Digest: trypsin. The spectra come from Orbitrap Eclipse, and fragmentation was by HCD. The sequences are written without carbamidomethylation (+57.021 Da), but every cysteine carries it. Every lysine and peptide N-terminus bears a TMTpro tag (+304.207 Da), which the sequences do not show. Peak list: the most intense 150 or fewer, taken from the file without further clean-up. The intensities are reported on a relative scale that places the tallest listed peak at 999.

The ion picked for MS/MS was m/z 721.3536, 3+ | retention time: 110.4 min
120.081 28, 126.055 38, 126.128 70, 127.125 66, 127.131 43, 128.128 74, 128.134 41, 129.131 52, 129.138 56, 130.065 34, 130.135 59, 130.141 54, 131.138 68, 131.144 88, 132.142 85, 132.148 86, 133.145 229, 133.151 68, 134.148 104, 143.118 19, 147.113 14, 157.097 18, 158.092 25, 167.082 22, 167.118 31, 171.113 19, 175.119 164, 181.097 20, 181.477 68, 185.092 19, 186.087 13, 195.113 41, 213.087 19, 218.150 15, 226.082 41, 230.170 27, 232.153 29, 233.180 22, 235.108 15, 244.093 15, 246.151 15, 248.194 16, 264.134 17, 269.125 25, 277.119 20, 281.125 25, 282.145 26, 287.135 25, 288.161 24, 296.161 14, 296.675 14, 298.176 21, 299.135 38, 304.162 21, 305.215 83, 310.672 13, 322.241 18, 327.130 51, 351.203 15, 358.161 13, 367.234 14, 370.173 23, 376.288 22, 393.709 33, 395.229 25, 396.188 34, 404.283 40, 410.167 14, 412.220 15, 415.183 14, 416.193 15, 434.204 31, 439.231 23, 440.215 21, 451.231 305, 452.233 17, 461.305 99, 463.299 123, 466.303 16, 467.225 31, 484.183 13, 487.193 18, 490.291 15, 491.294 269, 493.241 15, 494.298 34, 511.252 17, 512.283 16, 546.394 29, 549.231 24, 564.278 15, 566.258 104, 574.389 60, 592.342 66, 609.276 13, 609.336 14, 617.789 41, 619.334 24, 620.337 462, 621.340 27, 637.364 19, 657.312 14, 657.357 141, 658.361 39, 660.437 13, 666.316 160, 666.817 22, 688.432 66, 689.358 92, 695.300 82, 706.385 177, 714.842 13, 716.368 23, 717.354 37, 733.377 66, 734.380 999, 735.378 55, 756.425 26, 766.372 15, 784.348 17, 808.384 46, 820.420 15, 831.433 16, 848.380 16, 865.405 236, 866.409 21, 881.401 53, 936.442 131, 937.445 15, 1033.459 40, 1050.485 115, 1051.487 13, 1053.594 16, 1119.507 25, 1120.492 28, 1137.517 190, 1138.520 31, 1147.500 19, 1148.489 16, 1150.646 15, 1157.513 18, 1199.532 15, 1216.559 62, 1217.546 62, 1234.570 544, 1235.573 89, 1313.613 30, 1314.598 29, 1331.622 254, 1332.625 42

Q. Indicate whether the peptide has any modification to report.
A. None.

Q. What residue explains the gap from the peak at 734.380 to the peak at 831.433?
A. Gap: 97.053 | Match: proline (P) | Residue mass: 97.053

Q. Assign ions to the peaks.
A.
- y1, 175.119
- y2, 304.162
- y3, 451.231
- y4, 566.258
- y5, 695.300
- y6, 808.384
- y7, 865.405
- y8, 936.442
- y9, 1050.485
- y10, 1137.517
- y11, 1234.570
- y11²⁺, 617.789
- y12, 1331.622
- y12²⁺, 666.316
- y13²⁺, 714.842
- b1, 491.294
- b2, 620.337
- b3, 734.380
- b4, 831.433
- y1-NH3, 158.092
- y2-NH3, 287.135
- y3-NH3, 434.204
- y4-NH3, 549.231
- y7-NH3, 848.380
- y9-NH3, 1033.459
- y10-H2O, 1119.507
- y10-NH3, 1120.492
- y11-H2O, 1216.559
- y11-NH3, 1217.546
- y11-NH3²⁺, 609.276
- y12-H2O, 1313.613
- y12-NH3, 1314.598
- y12-H2O²⁺, 657.312
- b3-H2O, 716.368
- b3-NH3, 717.354
- a1, 463.299
- a2, 592.342
- a3, 706.385
- int. GL-CO, 143.118
- int. PS-CO, 157.097
- int. PS-H2O, 167.082
- int. PP-CO, 167.118
- int. GL, 171.113
- int. PS, 185.092
- int. NA, 186.087
- int. PP, 195.113
- int. EN-H2O, 226.082
- int. EN, 244.093
- int. PPS-H2O, 264.134
- int. FE, 277.119
- int. PSN-H2O, 281.125
- int. PPS, 282.145
- int. PSN, 299.135
- int. LED, 358.161
- int. PSNA, 370.173
- int. PPSN, 396.188
- int. GLED, 415.183
- int. PPSNA, 467.225
- int. PPPSN, 493.241
- int. PPPSNA, 564.278
- Imm-F, 120.081
- intact tag, 305.215
- reporter, 126.128
- reporter, 127.125
- reporter, 127.131
- reporter, 128.128
- reporter, 128.134
- reporter, 129.131
- reporter, 129.138
- reporter, 130.135
- reporter, 130.141
- reporter, 131.138
- reporter, 131.144
- reporter, 132.142
- reporter, 132.148
- reporter, 133.145
- reporter, 133.151
- reporter, 134.148
- y3 iso1, 452.233
- b2 iso1, 621.340
- y12²⁺ iso1, 666.817
- b3 iso1, 735.378
- y7 iso1, 866.409
- y8 iso1, 937.445
- y9 iso1, 1051.487
- y10 iso1, 1138.520
- y11 iso1, 1235.573
- y12 iso1, 1332.625

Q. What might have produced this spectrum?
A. WENPPPSNAGLEDFER
Confidence in the match: 99%

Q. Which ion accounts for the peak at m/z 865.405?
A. The signal at m/z 865.405 corresponds to y7, namely the last 7 residues (GLEDFER), charge 1+.

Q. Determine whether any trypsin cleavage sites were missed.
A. Count: 0.

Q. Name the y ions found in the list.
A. y1, y2, y3, y4, y5, y6, y7, y8, y9, y10, y11, y12 and y13.

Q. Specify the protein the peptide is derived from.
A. cAMP-dependent protein kinase catalytic subunit beta (Prkacb, P68181, Mus musculus), residues 31 to 46.